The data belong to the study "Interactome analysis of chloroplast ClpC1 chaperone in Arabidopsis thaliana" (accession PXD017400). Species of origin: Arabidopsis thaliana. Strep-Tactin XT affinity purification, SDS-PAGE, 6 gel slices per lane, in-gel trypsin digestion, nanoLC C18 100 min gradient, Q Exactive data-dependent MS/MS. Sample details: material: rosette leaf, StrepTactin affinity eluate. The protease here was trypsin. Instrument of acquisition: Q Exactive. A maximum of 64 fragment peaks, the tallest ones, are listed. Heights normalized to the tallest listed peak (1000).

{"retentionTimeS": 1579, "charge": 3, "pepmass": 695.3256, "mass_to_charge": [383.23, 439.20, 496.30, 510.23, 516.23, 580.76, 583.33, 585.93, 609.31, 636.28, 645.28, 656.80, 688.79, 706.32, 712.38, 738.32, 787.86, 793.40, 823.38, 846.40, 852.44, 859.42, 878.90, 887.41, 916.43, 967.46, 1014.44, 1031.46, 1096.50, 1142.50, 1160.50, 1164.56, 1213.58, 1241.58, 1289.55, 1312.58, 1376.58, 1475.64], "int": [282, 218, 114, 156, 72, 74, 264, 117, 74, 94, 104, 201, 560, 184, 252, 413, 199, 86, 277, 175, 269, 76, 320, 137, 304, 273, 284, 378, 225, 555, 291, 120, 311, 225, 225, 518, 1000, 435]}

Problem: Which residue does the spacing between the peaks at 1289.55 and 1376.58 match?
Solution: That is a gap of 87.03, so it matches serine (S) (residue mass 87.03).

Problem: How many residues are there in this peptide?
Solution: 18 residues in total.

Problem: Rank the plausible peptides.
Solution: YFQAVVSEEDGM[+15.9949]ESIAHR
Reliability: 90%

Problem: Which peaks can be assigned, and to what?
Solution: 496.30 y_4; 583.33 y_5; 712.38 y_6; 859.42 y_7; 916.43 y_8; 1031.46 y_9; 516.23 y_9++; 1160.50 y_10; 580.76 y_10++; 1289.55 y_11; 645.28 y_11++; 1376.58 y_12; 688.79 y_12++; 1475.64 y_13; 738.32 y_13++; 787.86 y_14++; 823.38 y_15++; 887.41 y_16++; 439.20 b_3; 510.23 b_4; 609.31 b_5; 852.44 y_8-CH4SO; 967.46 y_9-CH4SO; 1014.44 y_9-NH3; 1096.50 y_10-CH4SO; 1142.50 y_10-H2O; 636.28 y_11-H2O++; 1312.58 y_12-CH4SO; 656.80 y_12-CH4SO++; 706.32 y_13-CH4SO++; 878.90 y_16-NH3++